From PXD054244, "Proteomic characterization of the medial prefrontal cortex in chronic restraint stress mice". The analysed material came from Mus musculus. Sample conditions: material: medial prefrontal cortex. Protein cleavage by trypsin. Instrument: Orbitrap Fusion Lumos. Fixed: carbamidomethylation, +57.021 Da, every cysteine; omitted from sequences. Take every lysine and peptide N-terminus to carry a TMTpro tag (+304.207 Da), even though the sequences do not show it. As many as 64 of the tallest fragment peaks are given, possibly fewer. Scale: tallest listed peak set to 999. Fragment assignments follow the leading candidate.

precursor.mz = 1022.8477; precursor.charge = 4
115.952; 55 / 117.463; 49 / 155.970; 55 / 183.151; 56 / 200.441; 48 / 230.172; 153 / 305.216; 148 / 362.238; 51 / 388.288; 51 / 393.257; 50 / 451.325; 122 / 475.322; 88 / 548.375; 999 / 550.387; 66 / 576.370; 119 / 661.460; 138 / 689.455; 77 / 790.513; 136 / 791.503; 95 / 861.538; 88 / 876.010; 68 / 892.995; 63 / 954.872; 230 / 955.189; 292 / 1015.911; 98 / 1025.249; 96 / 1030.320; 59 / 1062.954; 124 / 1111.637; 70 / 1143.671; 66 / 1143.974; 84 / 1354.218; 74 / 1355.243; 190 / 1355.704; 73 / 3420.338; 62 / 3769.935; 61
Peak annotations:
451.33 → y1 +K
548.38 → y2 +P
661.46 → y3 +I
362.24 → b1 +G
475.32 → b2 +I
576.37 → b3 +T
689.46 → b4 +I
861.54 → b6 +TA
1111.64 → b8 +YS
305.22 → cleaved tag
Suggested sequence: GITITAYSPLGSPDRPSAKPEDPLLLEIPK - 90%
Modifications: only the fixed ones
Monoisotopic mass: 4087.3391 Da
Mass error: +5.5 ppm
Explained intensity: 44%
Protein: aldose reductase (Akr1b10, Q8BIV6)
Location: 204-233
Organism: Mus musculus
Neutral mass: 4087.362 Da
Order not shown by the fragments: T5-A6, Y7-S8, P9-E27